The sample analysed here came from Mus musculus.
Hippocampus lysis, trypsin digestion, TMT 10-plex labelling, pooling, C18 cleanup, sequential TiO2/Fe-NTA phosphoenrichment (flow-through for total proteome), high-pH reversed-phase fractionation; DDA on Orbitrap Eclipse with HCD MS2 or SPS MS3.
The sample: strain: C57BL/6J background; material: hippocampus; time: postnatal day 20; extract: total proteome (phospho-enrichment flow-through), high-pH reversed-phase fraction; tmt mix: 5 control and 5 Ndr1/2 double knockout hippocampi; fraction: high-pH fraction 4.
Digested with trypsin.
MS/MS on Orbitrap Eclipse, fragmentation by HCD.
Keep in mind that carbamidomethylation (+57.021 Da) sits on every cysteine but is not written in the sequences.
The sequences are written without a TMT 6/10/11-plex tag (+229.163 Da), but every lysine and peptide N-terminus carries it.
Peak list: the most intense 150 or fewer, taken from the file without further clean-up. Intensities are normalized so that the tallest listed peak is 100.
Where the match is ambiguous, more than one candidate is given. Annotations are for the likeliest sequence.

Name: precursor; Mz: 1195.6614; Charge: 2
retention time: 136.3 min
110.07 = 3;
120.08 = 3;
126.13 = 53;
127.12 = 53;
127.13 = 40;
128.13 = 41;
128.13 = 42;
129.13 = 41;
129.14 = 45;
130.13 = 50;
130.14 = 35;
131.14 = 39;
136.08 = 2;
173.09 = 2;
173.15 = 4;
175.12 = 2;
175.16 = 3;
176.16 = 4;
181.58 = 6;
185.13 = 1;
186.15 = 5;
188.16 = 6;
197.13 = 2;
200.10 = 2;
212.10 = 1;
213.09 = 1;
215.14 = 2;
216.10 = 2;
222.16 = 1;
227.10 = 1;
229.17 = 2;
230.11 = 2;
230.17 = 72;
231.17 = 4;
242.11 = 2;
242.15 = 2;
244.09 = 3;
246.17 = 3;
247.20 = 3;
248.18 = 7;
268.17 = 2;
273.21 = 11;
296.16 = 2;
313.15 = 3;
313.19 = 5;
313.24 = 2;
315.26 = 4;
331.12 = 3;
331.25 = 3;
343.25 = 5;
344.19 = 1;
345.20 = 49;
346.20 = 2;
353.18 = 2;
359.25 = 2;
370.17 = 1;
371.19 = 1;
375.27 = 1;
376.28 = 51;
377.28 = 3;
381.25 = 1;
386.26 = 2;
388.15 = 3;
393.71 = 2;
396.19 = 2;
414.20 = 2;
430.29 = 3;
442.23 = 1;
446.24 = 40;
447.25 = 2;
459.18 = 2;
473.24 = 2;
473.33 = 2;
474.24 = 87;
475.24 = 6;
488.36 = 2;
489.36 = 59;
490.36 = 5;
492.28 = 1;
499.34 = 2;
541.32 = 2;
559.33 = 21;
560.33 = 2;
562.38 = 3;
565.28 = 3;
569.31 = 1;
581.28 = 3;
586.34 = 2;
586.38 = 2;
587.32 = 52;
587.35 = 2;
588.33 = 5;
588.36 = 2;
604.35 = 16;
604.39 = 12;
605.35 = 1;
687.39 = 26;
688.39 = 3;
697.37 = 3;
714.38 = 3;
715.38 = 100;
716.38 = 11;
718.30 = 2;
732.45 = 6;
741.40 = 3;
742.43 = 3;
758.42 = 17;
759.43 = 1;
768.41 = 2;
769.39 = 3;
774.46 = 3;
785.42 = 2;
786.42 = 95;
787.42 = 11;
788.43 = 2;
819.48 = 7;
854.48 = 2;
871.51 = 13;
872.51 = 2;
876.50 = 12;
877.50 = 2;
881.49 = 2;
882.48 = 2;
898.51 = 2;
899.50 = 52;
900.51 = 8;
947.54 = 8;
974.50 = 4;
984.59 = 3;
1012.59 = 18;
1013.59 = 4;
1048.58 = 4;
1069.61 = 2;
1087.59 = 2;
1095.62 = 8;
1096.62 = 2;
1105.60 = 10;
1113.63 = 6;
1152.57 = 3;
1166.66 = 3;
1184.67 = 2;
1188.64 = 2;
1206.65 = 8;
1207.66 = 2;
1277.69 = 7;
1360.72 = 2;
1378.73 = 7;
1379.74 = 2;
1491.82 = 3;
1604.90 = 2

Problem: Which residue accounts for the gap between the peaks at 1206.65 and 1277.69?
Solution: The spacing comes out at 71.04. That corresponds to alanine (A), residue mass 71.04.

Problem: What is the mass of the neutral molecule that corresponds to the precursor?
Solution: 2389.308 Da; that is (m/z − 1.00728) times 2.

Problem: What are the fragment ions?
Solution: 376.28 [y1 +K]; 489.36 [y2 +I]; 604.39 [y3 +D]; 732.45 [y4 +Q]; 819.48 [y5 +S]; 876.50 [y6 +G]; 947.54 [y7 +A]; 1048.58 [y8 +T]; 1105.60 [y9 +G]; 1206.65 [y10 +T]; 1277.69 [y11 +A]; 1378.73 [y12 +T]; 1491.82 [y13 +L]; 1604.90 [y14 +L]; 345.20 [b1 +D]; 474.24 [b2 +E]; 587.32 [b3 +L]; 715.38 [b4 +Q]; 786.42 [b5 +A]; 899.50 [b6 +L]; 1012.59 [b7 +L]; 1113.63 [b8 +T]; 1184.67 [b9 +A]; 359.25 [y1-NH3]; 586.38 [y3-H2O]; 1087.59 [y9-H2O]; 1188.64 [y10-H2O]; 1360.72 [y12-H2O]; 569.31 [b3-H2O]; 697.37 [b4-H2O]; 768.41 [b5-H2O]; 769.39 [b5-NH3]; 881.49 [b6-H2O]; 882.48 [b6-NH3]; 1095.62 [b8-H2O]; 1166.66 [b9-H2O]; 446.24 [a2]; 559.33 [a3]; 687.39 [a4]; 758.42 [a5]; 871.51 [a6]; 984.59 [a7]; 173.09 [TA internal]; 185.13 [AL internal]; 197.13 [LT-H2O internal]; 200.10 [QA internal]; 212.10 [ATG-H2O internal]; 215.14 [LT internal]; 216.10 [SQ internal]; 230.11 [ATG internal]; 242.15 [LQ internal]; 244.09 [QD internal]; 313.19 [LQA internal]; 331.12 [SQD internal]; 353.18 [ELQ-H2O internal]; 371.19 [ELQ internal]; 388.15 [GSQD internal]; 442.23 [ELQA internal]; 230.17 [whole tag]; 126.13 [reporter ion]; 127.12 [reporter ion]; 127.13 [reporter ion]; 128.13 [reporter ion]; 128.13 [reporter ion]; 129.13 [reporter ion]; 129.14 [reporter ion]; 130.13 [reporter ion]; 130.14 [reporter ion]; 131.14 [reporter ion]; 231.17 [whole tag M+1]; 346.20 [b1 M+1]; 377.28 [y1 M+1]; 447.25 [a2 M+1]; 475.24 [b2 M+1]; 490.36 [y2 M+1]; 560.33 [a3 M+1]; 588.33 [b3 M+1]; 688.39 [a4 M+1]; 716.38 [b4 M+1]; 759.43 [a5 M+1]; 787.42 [b5 M+1]; 872.51 [a6 M+1]; 877.50 [y6 M+1]; 900.51 [b6 M+1]; 1013.59 [b7 M+1]; 1096.62 [b8-H2O M+1]; 1207.66 [y10 M+1]; 1379.74 [y12 M+1]

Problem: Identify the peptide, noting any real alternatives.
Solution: DELQALLTATGTAGSQDIK
Conf.: very strong
Alternative assignments: nothing close

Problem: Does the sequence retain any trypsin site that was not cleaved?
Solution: None were missed.

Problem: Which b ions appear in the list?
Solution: b1, b2, b3, b4, b5, b6, b7, b8 and b9.

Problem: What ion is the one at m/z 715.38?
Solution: The signal at m/z 715.38 is annotated b4: the first 4 residues (DELQ), charge 1+.